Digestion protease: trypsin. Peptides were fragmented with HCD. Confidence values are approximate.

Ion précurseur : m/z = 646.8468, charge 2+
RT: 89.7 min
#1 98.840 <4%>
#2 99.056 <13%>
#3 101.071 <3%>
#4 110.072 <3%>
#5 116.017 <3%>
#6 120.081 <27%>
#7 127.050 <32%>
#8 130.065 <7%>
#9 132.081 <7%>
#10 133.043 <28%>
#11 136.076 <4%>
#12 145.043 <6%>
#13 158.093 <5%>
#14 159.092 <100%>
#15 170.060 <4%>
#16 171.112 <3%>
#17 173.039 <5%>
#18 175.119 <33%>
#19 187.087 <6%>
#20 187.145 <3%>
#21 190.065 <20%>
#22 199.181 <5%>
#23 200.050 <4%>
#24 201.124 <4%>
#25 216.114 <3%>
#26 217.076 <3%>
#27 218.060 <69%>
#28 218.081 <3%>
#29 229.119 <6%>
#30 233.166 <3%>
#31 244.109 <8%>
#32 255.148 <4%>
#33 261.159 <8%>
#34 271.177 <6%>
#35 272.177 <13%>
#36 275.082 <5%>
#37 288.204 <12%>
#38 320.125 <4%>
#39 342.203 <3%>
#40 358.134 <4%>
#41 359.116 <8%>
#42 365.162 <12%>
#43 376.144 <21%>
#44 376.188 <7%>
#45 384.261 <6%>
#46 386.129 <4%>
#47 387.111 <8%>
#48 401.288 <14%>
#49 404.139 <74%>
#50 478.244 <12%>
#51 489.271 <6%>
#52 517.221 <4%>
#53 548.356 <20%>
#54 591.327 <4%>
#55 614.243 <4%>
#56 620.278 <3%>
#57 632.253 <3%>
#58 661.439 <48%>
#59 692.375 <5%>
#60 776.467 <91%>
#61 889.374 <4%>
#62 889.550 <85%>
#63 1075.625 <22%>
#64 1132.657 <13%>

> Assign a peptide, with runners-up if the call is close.
C(cam)GWIDLFLLR, 0.99

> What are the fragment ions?
175.12 y1; 288.20 y2; 401.29 y3; 548.36 y4; 661.44 y5; 776.47 y6; 889.55 y7; 1075.63 y8; 1132.66 y9; 218.06 b2; 404.14 b3; 517.22 b4; 632.25 b5; 158.09 y1-NH3; 271.18 y2-NH3; 384.26 y3-NH3; 200.05 b2-H2O; 386.13 b3-H2O; 614.24 b5-H2O; 133.04 a1; 190.07 a2; 376.14 a3; 201.12 internal ID-CO; 216.11 internal GW-CO; 229.12 internal ID; 233.17 internal LF-CO; 244.11 internal GW; 261.16 internal LF; 342.20 internal IDL; 376.19 internal DLF; 489.27 internal IDLF; 120.08 immonium F; 159.09 immonium W

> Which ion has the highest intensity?
m/z 159.092 represents immonium W, namely the immonium ion of tryptophan.

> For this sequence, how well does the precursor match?
The expected m/z is 646.8446, making the error +3.3 ppm.

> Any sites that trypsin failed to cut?
Missed cleavages: none.